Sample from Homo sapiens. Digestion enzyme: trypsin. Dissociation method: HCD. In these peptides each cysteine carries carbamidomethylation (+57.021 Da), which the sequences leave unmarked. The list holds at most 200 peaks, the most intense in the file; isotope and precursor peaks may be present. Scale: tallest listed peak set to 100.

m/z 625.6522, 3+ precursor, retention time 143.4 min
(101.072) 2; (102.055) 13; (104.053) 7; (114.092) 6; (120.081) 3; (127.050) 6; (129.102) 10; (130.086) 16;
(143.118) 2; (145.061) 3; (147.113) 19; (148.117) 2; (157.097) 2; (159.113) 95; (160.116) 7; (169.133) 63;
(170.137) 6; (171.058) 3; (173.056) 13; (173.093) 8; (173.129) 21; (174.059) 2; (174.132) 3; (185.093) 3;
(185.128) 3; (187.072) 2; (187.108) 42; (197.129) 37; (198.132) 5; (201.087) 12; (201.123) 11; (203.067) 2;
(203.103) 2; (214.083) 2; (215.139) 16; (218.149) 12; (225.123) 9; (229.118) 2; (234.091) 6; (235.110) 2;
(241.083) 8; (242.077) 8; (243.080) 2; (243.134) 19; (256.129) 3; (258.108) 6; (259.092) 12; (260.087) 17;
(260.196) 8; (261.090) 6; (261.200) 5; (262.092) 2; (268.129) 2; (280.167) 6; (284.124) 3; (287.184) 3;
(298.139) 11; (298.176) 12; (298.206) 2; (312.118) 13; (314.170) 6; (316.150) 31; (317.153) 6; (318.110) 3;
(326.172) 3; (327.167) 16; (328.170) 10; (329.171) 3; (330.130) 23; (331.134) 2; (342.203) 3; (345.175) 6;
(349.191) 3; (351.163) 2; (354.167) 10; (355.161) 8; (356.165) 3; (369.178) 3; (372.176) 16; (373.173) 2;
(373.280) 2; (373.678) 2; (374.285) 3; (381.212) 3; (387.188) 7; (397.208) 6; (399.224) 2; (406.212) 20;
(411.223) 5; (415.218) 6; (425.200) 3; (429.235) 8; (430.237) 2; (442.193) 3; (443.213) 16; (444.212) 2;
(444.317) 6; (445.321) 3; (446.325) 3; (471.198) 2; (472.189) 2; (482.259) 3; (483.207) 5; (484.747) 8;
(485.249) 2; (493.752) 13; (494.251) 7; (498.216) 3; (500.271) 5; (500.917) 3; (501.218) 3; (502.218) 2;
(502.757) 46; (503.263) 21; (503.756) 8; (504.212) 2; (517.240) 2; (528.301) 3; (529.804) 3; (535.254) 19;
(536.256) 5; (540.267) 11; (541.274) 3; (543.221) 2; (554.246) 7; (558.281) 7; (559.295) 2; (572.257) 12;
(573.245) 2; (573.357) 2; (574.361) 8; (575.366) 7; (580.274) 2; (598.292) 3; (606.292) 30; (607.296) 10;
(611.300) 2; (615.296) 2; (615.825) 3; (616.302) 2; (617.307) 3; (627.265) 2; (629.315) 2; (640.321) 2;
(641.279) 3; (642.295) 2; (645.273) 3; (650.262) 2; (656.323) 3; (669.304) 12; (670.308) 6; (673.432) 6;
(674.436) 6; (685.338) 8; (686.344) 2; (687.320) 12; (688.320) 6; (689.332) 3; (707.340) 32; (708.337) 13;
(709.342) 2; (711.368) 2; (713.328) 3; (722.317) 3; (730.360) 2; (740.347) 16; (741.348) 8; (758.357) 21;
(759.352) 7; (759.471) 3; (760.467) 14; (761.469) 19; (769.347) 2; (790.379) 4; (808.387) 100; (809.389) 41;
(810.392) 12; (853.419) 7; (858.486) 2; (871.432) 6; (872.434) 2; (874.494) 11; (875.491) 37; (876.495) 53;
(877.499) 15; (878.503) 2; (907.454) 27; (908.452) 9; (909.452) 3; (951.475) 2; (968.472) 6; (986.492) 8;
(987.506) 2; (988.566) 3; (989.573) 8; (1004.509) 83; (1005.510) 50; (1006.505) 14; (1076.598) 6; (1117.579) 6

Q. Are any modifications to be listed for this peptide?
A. No modification to report.

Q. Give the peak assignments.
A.
y1 +K: 147.113
y2 +A: 218.149
y3 +M: 349.191
y4 +G: 406.212
y5 +E: 535.254
y5²⁺: 268.129
y6 +A: 606.292
y7 +T: 707.340
y8 +T: 808.387
y9 +V: 907.454
y10 +P: 1004.509
y10²⁺: 502.757
y11²⁺ +L: 559.295
b2 +SV: 187.108
b3 +E: 316.150
b4 +L: 429.235
b5 +E: 558.281
b6 +E: 687.320
b7 +A: 758.357
y1-H2O: 129.102
y1-NH3: 130.086
y2-NH3: 201.123
y5-H2O: 517.240
y7-H2O: 689.332
y8-H2O: 790.379
y10-H2O: 986.492
y10-H2O²⁺: 493.752
b3-H2O: 298.139
b4-H2O: 411.223
b5-H2O: 540.267
b6-H2O: 669.304
b7-H2O: 740.347
a2: 159.113
a7: 730.360
int. PV-CO: 169.133
int. TA: 173.093
int. TT-H2O: 185.093
int. AL: 185.128
int. EG: 187.072
int. PV: 197.129
int. EA: 201.087
int. TT: 203.103
int. EL-CO: 215.139
int. EL-H2O: 225.123
int. VE: 229.118
int. EE-H2O: 241.083
int. EL: 243.134
int. AEG: 258.108
int. EE: 259.092
int. PVT-H2O: 280.167
int. PVT: 298.176
int. EEA-H2O: 312.118
int. EAL: 314.170
int. EGM: 318.110
int. EEA: 330.130
int. VEL: 342.203
int. ELE-H2O: 354.167
int. ELE: 372.176
int. PVTT: 399.224
int. LEEA: 443.213
int. ELEE: 501.218
immonium E: 102.055
immonium M: 104.053
y1 M+1: 148.117
a2 M+1: 160.116
int. PV-CO M+1: 170.137
int. PV M+1: 198.132
b3 M+1: 317.153
int. EEA M+1: 331.134
b4 M+1: 430.237
int. LEEA M+1: 444.212
y10-H2O²⁺ M+1: 494.251
int. ELEE M+1: 502.218
y10²⁺ M+1: 503.263
y5 M+1: 536.256
b5-H2O M+1: 541.274
y6 M+1: 607.296
b6-H2O M+1: 670.308
b6 M+1: 688.320
y7 M+1: 708.337
y7 M+2: 709.342
b7-H2O M+1: 741.348
y8 M+1: 809.389
y8 M+2: 810.392
y9 M+1: 908.452
y9 M+2: 909.452
y10 M+1: 1005.510
y10 M+2: 1006.505

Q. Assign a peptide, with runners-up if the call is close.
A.
- SVELEEALPVTTAEGMAK - 0.99